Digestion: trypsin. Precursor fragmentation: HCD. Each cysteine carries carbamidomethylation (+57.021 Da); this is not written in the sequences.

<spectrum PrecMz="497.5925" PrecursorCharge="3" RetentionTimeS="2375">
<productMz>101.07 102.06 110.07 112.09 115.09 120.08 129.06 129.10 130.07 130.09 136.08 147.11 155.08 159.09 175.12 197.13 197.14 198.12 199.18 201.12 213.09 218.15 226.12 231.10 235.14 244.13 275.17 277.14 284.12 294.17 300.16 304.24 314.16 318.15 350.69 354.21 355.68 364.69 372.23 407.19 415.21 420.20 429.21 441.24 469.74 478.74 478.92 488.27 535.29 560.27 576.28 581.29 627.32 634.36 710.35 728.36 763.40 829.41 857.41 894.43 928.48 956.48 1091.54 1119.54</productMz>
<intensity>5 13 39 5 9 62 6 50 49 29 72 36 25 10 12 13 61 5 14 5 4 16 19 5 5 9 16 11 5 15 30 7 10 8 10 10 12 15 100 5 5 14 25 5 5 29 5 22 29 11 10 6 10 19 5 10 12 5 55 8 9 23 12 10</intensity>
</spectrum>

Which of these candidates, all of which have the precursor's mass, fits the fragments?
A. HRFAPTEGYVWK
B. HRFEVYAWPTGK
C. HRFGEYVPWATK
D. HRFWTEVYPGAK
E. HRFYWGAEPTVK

The answer is D, HRFWTEVYPGAK. Matches among the b and y ions: 3 for A, 3 for B, 3 for C, 19 for D and 3 for E.

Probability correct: 99%
Marked peaks:
m/z 102.06: immonium E
m/z 110.07: immonium H
m/z 112.09: immonium R-NH3
m/z 120.08: immonium F
m/z 129.10: y1-H2O+
m/z 130.09: y1-NH3+
m/z 136.08: immonium Y
m/z 147.11: y1+
m/z 155.08: int(PG)
m/z 159.09: immonium W
m/z 201.12: y2-NH3+
m/z 213.09: int(TE-H2O)
m/z 218.15: y2+
m/z 226.12: int(PGA)
m/z 231.10: int(TE)
m/z 275.17: y3+
m/z 277.14: b2-NH3+
m/z 294.17: b2+
m/z 314.16: b4++
m/z 318.15: int(YPG)
m/z 354.21: y4-H2O+
m/z 355.68: b5-H2O++
m/z 364.69: b5++
m/z 372.23: y4+
m/z 420.20: b6-H2O++
m/z 429.21: b6++
m/z 441.24: b3+
m/z 469.74: b7-H2O++
m/z 478.74: b7++
m/z 535.29: y5+
m/z 560.27: b8++
m/z 627.32: b4+
m/z 634.36: y6+
m/z 710.35: b5-H2O+
m/z 728.36: b5+
m/z 763.40: y7+
m/z 829.41: a6+
m/z 857.41: b6+
m/z 928.48: a7+
m/z 956.48: b7+
m/z 1091.54: a8+
m/z 1119.54: b8+